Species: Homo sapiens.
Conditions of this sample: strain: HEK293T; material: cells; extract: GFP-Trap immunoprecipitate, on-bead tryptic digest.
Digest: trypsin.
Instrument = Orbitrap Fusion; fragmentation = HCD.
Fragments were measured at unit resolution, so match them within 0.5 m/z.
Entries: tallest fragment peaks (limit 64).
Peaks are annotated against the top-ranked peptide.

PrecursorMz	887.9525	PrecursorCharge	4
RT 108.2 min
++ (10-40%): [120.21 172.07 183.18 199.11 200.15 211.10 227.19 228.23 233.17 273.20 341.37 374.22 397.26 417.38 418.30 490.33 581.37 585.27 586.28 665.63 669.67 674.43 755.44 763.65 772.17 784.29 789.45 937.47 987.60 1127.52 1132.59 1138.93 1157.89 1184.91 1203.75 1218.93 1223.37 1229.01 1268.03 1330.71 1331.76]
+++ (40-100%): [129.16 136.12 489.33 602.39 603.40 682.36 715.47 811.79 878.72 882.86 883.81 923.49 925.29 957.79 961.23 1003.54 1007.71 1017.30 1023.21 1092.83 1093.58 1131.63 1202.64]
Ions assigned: 417.38 (y3 +NRK), 603.40 (y5 +AD), 674.43 (y6 +A), 789.45 (y7 +D), 1003.54 (y9 +DV), 1131.63 (y11 +GA), 1202.64 (y12 +A), 1330.71 (y13 +Q), 715.47 (y14(2+) +V), 772.17 (y15(2+) +L), 961.23 (y28(3+)), 1023.21 (y29(3+) +W), 172.07 (b2 +GN), 273.20 (b3 +T), 129.16 (y1-H2O), 923.49 (y27(3+) or b9-NH3), 120.21 (Imm-F), 1132.59 (y11 iso1), 1203.75 (y12 iso1), 1331.76 (y13 iso1)
Peptide call: GNTPLWLASNGGHFDVVQLLVQAGADVDAADNRK, firm, 99%
PTMs: none; Calculated mass: 3547.7808 Da; Precursor error: +0.0 ppm; Matched intensity: 37%; Backbone bonds with an ion: 14 of 33; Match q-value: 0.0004; Source protein: Ankyrin repeat and KH domain-containing protein 1 (ANKHD1, Q8IWZ3); Precursor neutral mass: 3547.781 Da; Order not shown by the fragments: G1-N2, P4-L5, L7-L19, G24-A25, D26-V27, A30-D31, N32-K34